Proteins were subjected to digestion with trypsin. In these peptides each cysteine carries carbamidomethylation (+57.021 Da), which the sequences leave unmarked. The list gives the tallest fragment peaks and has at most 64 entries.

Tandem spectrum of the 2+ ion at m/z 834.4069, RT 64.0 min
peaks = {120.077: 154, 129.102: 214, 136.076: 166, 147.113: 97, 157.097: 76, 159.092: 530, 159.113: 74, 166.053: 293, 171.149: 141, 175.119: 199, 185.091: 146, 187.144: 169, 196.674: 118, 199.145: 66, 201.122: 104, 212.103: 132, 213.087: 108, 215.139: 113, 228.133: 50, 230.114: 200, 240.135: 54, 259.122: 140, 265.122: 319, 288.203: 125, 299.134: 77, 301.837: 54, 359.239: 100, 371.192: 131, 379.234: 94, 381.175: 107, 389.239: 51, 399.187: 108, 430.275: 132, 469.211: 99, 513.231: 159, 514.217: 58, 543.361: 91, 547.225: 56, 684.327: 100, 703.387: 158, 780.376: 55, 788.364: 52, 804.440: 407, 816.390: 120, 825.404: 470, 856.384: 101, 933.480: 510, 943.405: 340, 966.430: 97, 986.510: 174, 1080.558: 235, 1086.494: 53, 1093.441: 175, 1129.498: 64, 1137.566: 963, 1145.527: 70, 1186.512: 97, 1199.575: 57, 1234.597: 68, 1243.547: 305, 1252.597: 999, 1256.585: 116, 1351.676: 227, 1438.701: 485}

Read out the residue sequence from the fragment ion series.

The precursor ion (m/z 834.4069, charge 2+) has a neutral mass of 1666.799 Da.

y series, read from the C-terminus, beginning at water plus a proton (19.018):
y1 175.119: +156.101 = R
y2 288.203: +113.084 = L/I
y3 359.239: +71.036 = A
y4 430.275: +71.036 = A
y5 543.361: +113.086 = L/I
y6 703.387: +160.026 = C(+57.02)
y7 804.440: +101.053 = T
y8 933.480: +129.040 = E
y9 1080.558: +147.078 = F
y10 1137.566: +57.008 = G
y11 1252.597: +115.031 = D
y12 1351.676: +99.079 = V
y13 1438.701: +87.025 = S
Delta (MH+ - last y): 229.11 = possibly Q + T (order not shown)

These singly charged ions give only part of the sequence: <229.11>SVDGFETCLAALR. Any L could be I.

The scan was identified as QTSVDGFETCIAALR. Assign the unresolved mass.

229.11: QT, 229.106 by calculation
Peptide mass: 1666.798 Da (calculated).

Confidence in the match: 99%
Ions assigned: 1252.597 = y11; 1137.566 = y10; 933.480 = y8; 1438.701 = y13; 825.404 = p-H2O^2+; 804.440 = y7; 1080.558 = y9; 1351.676 = y12; 230.114 = b2; 175.119 = y1; 513.231 = b5-H2O; 703.387 = y6; 430.275 = y4; 212.103 = b2-H2O; 288.203 = y2; 399.187 = b4-NH3; 213.087 = b2-NH3; 359.239 = y3; 543.361 = y5; 299.134 = b3-H2O; 1234.597 = y11-H2O; 514.217 = b5-NH3